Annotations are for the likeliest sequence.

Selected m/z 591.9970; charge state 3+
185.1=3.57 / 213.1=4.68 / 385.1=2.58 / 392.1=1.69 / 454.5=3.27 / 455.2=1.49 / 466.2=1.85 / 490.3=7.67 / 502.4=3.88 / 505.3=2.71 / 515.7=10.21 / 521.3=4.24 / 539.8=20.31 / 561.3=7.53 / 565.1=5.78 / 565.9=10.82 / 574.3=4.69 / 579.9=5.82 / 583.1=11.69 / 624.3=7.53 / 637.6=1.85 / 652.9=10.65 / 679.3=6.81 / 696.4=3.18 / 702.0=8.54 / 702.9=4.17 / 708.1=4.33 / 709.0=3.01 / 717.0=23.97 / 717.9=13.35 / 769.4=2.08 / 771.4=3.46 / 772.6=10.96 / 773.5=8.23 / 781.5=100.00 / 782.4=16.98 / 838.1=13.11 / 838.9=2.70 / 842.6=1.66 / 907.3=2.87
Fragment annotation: 781.5: y13++, 717.0: y12++, 539.8: y9++, 838.1: y14++, 583.1: b5+, 652.9: y11++, 490.3: y8++, 679.3: b6-NH3+, 213.1: b2+, 502.4: b9++, 185.1: a2+, 771.4: y6+, 696.4: b6+
Best match: VLEQLIVAHFPMQSR(+6) [secure]
Theoretical neutral mass: 1772.9703 Da; Cleavages seen: 8 of 14; Protein's organism: Homo sapiens; Precursor neutral mass: 1772.969 Da; Order taken from the database: A8-H9, F10-R15

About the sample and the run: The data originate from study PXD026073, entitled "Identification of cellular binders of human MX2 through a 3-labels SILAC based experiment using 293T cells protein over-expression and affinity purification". Sample species: Homo sapiens. Recorded for this sample: strain: 293T; material: cell lysate; extract: streptavidin affinity purification. Proteins were subjected to digestion with trypsin. The experiment used LTQ Orbitrap Velos as its mass spectrometer. The fragment scans are low resolution (about ±0.5 m/z).